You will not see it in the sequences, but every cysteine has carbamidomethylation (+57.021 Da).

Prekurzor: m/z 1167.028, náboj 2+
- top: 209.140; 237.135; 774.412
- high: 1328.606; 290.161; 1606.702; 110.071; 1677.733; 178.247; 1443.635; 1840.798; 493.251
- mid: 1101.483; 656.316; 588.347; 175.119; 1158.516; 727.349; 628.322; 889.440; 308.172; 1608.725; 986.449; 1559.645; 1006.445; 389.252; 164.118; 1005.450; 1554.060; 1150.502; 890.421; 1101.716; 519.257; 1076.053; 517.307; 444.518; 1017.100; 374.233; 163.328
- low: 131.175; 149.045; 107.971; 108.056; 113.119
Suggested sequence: HVAGQYAYDNLDD[Dehydrated]DGEAQTLR
Certainty: more likely than not
Runners-up: HVAGQYAYDNLD[Dehydrated]DDGEAQTLR, less likely
Same sequence; the site is what is uncertain.
Measured neutral mass: 2332.041 Da
Assignments (top candidate):
y1 175.119
y3 389.252
y4 517.307
y5 588.347
y7 774.412
y8 889.440
y9 986.449
y10 1101.483
y12 1328.606
y13 1443.635
y14 1606.702
y15 1677.733
y16 1840.798
b2 237.135
b3 308.172
b5 493.251
b6 656.316
b7 727.349
b8 890.421
b9 1005.450
b14 1559.645
b3-18 290.161
a2 209.140
a6 628.322
parent-17^2 1158.516
Imm-H 110.071
b9 M+1 1006.445

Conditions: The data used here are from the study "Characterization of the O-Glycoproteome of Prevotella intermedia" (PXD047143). The sample originates from Prevotella intermedia ATCC 25611 = DSM 20706. Experimental condition: strain: ATCC 25611. Proteolytic enzyme: trypsin. The experiment used Orbitrap Fusion Lumos as its mass spectrometer.